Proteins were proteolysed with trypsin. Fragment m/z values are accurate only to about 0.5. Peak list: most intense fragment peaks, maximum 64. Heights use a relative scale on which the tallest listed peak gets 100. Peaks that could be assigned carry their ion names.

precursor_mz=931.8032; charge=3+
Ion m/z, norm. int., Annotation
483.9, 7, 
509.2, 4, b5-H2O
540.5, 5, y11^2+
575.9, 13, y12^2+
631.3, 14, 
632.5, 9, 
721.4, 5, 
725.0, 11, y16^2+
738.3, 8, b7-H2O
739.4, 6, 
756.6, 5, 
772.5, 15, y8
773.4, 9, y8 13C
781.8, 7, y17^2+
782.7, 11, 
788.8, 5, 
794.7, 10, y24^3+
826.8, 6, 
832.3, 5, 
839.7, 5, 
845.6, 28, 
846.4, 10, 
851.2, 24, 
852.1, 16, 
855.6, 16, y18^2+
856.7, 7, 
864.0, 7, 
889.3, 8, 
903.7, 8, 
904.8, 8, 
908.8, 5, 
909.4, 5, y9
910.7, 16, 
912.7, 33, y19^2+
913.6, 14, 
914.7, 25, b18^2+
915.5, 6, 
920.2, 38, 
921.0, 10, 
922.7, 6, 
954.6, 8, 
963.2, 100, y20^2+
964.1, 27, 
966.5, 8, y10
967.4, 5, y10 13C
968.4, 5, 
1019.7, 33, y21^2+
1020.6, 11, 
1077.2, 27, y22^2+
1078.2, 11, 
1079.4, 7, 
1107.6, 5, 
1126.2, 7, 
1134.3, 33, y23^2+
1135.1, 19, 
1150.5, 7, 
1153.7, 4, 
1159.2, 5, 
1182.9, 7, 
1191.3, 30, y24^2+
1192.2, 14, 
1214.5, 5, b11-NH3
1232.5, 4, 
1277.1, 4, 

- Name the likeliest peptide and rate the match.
  ELGLNNDITNM[Oxidation]NGGAIALGHPLAASGTR
Conf.: secure